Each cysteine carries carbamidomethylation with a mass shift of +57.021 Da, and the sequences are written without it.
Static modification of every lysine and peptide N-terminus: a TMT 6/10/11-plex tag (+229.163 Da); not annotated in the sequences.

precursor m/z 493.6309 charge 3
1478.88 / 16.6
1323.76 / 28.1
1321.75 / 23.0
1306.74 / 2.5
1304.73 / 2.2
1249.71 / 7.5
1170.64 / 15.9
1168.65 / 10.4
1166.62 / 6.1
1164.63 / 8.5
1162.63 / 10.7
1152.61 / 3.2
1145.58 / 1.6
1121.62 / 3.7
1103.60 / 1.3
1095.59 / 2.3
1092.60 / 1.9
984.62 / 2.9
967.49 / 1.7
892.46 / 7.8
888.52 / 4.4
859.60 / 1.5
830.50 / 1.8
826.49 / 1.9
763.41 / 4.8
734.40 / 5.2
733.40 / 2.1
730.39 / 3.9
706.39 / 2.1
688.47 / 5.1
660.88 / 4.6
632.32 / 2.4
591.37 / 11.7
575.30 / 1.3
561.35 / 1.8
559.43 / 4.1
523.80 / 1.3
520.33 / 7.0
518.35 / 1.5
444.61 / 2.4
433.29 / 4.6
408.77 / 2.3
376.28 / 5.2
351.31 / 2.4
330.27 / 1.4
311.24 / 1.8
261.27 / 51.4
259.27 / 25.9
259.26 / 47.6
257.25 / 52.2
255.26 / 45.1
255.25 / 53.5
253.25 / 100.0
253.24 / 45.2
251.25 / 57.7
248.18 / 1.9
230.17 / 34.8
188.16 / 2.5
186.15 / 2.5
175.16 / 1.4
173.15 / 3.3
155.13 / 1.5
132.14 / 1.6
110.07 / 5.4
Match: KEGN[Deamidated]ASGK
Estimated probability: 90%
Modifications: deamidation on N4 | Monoisotopic mass: 1477.8709 Da | Matched intensity: 14% | Bond coverage: 7 of 7 | Taxon: Mytilus galloprovincialis | Neutral mass: 1477.871 Da
Peak labels: 230.17 (cleaved tag), 376.28 (y(1)), 433.29 (y(2)), 520.33 (y(3)), 523.80 (b(6)++), 559.43 (a(1)), 591.37 (y(4)), 688.47 (a(2)), 706.39 (y(5)), 763.41 (y(6)), 888.52 (b(4)), 892.46 (y(7)), 1103.60 (b(7)), 1478.88 (precursor)

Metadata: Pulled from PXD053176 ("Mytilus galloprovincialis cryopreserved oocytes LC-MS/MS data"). The biological source of the sample is Mytilus galloprovincialis. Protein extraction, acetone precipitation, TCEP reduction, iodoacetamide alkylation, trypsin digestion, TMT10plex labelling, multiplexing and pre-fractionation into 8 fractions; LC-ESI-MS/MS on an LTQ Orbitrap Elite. Sample conditions: material: oocytes; multiplexed conditions: seawater control, DMSO 1.5 M, ethylene glycol 1.5 M, each cryoprotectant with flash freezing or monitored slow freezing; fraction: 4. The enzyme used for digestion was trypsin. The measurements were made on LTQ Orbitrap Elite.